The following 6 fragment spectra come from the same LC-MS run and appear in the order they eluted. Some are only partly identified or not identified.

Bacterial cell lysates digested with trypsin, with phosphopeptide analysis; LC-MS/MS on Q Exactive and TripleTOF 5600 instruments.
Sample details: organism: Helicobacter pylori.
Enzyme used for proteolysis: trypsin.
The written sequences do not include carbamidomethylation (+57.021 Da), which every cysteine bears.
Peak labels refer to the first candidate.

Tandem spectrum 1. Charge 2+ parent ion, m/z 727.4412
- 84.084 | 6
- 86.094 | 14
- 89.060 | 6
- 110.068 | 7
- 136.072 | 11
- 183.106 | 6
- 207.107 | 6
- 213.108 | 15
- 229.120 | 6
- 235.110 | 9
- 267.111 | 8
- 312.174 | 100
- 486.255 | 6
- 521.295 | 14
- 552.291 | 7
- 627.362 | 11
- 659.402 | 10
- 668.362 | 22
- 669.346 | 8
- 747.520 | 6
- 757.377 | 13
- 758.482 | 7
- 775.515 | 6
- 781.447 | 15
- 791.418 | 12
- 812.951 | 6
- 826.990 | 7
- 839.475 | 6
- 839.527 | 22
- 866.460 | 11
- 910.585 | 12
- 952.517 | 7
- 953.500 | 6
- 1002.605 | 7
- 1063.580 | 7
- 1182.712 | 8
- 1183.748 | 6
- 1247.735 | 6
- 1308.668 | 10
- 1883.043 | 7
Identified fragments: no assignments
Likeliest peptide: not identified

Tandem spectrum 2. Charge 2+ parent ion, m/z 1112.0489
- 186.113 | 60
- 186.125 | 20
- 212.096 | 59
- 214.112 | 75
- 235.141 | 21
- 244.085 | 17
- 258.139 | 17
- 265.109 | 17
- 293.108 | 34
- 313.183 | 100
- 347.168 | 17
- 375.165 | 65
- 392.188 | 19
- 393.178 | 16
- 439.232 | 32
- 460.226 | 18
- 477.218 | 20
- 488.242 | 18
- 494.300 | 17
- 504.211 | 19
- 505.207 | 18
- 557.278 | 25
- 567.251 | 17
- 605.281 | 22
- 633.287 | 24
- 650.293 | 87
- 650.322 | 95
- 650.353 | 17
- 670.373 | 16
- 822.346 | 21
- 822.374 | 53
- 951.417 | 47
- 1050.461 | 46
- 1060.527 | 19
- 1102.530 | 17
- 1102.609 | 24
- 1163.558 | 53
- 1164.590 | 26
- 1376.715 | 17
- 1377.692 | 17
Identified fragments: 186.125 (a(2)) | 313.183 (b(3)) | 375.165 (PNY internal) | 504.211 (PNYE internal) | 605.281 (b(5)) | 633.287 (y(5)-NH3) | 650.322 (y(5)) | 822.374 (y(7)) | 951.417 (y(8)) | 1050.461 (y(9)) | 1060.527 (b(9)) | 1163.558 (y(10))
Likeliest peptide: NVVYEIENVLVEGDPNYEK (high)
Modified residues: none
Bond coverage: 7 of 18

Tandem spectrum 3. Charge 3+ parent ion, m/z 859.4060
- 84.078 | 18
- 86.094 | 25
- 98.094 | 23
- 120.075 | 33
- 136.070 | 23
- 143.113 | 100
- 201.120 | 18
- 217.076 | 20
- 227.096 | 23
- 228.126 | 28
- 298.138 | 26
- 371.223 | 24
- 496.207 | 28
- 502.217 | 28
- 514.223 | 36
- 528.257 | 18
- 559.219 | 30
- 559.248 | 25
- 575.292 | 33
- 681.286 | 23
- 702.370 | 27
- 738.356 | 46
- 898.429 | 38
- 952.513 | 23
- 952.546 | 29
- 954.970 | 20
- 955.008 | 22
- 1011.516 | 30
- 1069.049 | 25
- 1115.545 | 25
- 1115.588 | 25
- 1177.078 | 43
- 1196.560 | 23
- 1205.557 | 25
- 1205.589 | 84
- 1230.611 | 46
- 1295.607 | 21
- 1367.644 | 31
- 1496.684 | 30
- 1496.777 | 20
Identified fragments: 86.094 (immonium L/I) | 681.286 (b(7)) | 738.356 (y(7)) | 1115.545 (y(22)-NH3++) | 1367.644 (y(14))
Likeliest peptide: GQSGFFGSSRPTSSPAISSGTRGFNS (very low)

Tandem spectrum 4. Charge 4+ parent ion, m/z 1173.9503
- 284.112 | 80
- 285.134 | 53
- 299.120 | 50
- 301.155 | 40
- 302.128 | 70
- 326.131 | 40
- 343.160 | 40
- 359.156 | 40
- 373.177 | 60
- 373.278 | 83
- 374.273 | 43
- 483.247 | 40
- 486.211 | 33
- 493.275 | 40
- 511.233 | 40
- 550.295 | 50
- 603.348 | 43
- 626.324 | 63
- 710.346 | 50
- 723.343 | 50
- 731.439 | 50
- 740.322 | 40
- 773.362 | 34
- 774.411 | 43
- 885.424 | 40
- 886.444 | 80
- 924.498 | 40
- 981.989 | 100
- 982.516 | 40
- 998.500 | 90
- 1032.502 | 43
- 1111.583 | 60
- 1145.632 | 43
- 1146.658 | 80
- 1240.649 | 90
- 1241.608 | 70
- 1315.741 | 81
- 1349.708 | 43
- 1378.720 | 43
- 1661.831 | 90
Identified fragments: no assignments
Likeliest peptide: unidentified

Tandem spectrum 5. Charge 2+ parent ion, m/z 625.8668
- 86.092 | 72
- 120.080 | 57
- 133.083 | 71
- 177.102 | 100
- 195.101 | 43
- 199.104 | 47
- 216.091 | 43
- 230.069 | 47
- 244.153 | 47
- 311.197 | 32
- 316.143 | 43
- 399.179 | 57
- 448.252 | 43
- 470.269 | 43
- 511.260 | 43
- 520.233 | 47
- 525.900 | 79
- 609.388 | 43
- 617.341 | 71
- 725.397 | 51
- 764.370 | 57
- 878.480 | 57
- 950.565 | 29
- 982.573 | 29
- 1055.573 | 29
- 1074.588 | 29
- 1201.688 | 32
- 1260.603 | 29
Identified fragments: no assignments
Likeliest peptide: not identified

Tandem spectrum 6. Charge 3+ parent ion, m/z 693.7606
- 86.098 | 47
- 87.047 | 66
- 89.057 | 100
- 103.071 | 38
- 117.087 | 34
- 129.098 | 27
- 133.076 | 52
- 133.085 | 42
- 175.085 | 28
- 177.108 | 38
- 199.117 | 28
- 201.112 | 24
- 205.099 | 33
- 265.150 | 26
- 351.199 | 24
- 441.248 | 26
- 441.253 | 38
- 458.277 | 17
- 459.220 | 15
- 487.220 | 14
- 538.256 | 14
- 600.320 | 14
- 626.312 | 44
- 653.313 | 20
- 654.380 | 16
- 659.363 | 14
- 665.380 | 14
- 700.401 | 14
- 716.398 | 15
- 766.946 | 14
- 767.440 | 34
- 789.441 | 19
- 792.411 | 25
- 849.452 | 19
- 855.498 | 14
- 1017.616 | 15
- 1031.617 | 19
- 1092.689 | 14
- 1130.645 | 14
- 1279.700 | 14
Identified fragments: no assignments
Likeliest peptide: unidentified